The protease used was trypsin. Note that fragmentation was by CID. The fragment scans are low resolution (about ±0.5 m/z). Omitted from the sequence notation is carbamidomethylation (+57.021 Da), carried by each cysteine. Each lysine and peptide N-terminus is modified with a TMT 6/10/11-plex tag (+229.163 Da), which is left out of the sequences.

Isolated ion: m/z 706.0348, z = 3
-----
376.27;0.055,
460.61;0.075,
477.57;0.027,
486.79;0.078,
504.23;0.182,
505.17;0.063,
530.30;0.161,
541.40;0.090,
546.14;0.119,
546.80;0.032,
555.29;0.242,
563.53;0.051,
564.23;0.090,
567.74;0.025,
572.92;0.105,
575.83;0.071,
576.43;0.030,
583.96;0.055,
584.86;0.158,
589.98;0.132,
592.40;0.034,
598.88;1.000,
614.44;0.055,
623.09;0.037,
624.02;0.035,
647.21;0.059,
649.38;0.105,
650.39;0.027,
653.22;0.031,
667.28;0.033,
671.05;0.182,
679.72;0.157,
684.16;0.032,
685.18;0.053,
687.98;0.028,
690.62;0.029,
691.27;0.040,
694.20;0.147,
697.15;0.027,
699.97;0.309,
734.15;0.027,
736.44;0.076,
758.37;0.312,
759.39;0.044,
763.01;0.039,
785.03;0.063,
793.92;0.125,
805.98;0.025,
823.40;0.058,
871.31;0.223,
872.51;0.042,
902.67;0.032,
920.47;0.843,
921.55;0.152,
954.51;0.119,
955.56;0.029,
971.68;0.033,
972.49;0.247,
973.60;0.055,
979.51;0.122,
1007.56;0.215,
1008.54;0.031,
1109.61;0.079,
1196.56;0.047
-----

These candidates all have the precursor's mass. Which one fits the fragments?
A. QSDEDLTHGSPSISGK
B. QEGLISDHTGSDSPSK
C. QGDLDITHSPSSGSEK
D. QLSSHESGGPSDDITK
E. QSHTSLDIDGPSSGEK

Answer: C, QGDLDITHSPSSGSEK.

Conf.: 0.99
Fragment matches: 598.88 b9++ | 920.47 y7 | 758.37 b5 | 699.97 precursor-H2O+++ | 972.49 b7 | 555.29 b8++ | 1007.56 y8 | 671.05 y11-H2O++ | 504.23 y8++ | 530.30 b3 | 679.72 y11++ | 921.55 y7 isotope | 589.98 b9-H2O++ | 793.92 y13++ | 954.51 b7-H2O | 572.92 y9++ | 649.38 y4 | 564.23 y9-NH3++ or y9-H2O++ | 1109.61 b8 | 736.44 y5 | 823.40 y6 | 973.60 b7 isotope | 376.27 y1 | 1196.56 b9 | 759.39 b5 isotope | 763.01 b13++ | 592.40 y3 | 1008.54 y8 isotope | 650.39 y4 isotope